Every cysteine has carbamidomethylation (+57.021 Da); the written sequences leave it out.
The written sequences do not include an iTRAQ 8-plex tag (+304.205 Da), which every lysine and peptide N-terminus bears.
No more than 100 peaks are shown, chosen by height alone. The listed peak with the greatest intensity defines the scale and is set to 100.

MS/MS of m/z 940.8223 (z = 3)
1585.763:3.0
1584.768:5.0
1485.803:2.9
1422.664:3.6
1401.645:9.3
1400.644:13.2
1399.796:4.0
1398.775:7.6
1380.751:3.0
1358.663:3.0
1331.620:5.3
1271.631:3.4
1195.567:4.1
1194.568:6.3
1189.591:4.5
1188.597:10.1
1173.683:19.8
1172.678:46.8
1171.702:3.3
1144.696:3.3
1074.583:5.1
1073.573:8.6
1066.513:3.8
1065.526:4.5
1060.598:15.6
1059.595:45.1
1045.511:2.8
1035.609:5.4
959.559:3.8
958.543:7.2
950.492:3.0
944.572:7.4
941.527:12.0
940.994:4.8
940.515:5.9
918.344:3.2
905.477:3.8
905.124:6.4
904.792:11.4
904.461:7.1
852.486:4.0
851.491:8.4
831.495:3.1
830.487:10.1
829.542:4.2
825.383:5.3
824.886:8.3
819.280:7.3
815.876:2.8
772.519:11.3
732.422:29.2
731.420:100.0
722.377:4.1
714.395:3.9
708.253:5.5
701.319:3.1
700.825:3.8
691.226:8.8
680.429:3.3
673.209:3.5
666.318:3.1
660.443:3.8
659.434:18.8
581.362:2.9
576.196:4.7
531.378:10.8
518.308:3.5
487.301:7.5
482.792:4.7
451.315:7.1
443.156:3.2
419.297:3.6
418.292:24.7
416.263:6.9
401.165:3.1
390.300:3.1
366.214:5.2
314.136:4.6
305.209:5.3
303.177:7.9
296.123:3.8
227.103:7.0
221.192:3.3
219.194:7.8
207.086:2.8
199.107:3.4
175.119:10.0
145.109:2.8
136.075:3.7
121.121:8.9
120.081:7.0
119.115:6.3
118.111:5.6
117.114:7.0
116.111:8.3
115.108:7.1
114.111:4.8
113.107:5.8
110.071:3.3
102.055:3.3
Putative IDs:
  LLQLGDDLPESM(+15.99)DDQVPFALQR [0.99]
PTMs: oxidation on M12; Elemental formula: C116[13C]7H198N31[15N]O41S; Cleavages seen: 19 of 21; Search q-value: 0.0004; Organism: Phaeodactylum tricornutum; Measured neutral mass: 2819.445 Da; Order not fixed by the main ion series: P9-E10, P17-F18
Fragment annotation: y6 731.420 | b8 1172.678 | b7 1059.595 | y6 isotope 732.422 | b1 418.292 | b8 isotope 1173.683 | b3 659.434 | b7 isotope 1060.598 | b4 772.519 | b2 531.378 | y10 1188.597 | y7 830.487 | y1 175.119 | reporter 121.121 | PESM(+15.99)DD internal 691.226 | y9 1073.573 | reporter 116.111 | y14(2+) 824.886 | y2 303.177 | b10 1398.775 | y4 487.301 | b6 944.572 | y8 958.543 | reporter 115.108 | PE internal 227.103 | reporter 117.114 | y3 416.263 | reporter 119.115 | reporter 113.107 | reporter 118.111 | y14(2+) isotope 825.383 | y6(2+) 366.214 | y9 isotope 1074.583 | y14-CH4SO 1584.768 | reporter 114.111 | PESM(+15.99)D internal 576.196 | PES internal 314.136 | y10 isotope 1189.591 | b5 829.542 | y6-NH3 714.395 | b3 isotope 660.443 | PES-H2O internal 296.123 | y12 1422.664 | b1 isotope 419.297 | PE-CO internal 199.107 | y11-CH4SO 1271.631 | Imm-E 102.055 | LGDD internal 401.165 | y7 isotope 831.495 | a1 390.300 | b10-H2O 1380.751 | y12-CH4SO 1358.663 | y14-CH4SO isotope 1585.763 | b11 1485.803 | y14-H2O(2+) 815.876

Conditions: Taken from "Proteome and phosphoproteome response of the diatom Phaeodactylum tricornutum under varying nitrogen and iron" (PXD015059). Taxon: Phaeodactylum tricornutum. Proteolysis: trypsin. Tandem mass spectra were obtained on LTQ Orbitrap Velos.